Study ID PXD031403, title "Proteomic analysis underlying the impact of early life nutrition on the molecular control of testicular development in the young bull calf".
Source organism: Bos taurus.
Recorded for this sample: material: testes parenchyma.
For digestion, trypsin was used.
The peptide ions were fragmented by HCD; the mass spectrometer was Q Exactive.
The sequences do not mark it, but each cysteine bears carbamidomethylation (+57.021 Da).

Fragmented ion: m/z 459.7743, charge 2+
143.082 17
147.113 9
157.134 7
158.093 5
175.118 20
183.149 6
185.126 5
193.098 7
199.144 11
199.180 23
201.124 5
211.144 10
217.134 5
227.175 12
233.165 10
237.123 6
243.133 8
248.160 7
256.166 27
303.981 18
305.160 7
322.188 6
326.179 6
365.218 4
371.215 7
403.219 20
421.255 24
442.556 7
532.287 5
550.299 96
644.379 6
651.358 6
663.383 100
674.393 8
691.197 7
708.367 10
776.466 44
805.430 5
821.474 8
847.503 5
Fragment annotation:
- 143.082: b2
- 157.134: AL-CO internal
- 158.093: y1-NH3
- 175.118: y1
- 185.126: AL internal
- 199.180: LL-CO internal
- 227.175: LL internal
- 243.133: LE internal
- 256.166: b3
- 305.160: y2-NH3
- 322.188: y2
- 421.255: y3
- 532.287: y4-H2O
- 550.299: y4
- 663.383: y5
- 776.466: y6
- 847.503: y7
Possible identities:
* AALLEVFR (0.99)
Calculated monoisotopic mass: 917.5335 Da
Share of listed intensity explained: 68%
Bonds covered: 7 of 7
Precursor neutral mass: 917.534 Da
Stretches of unproven order: none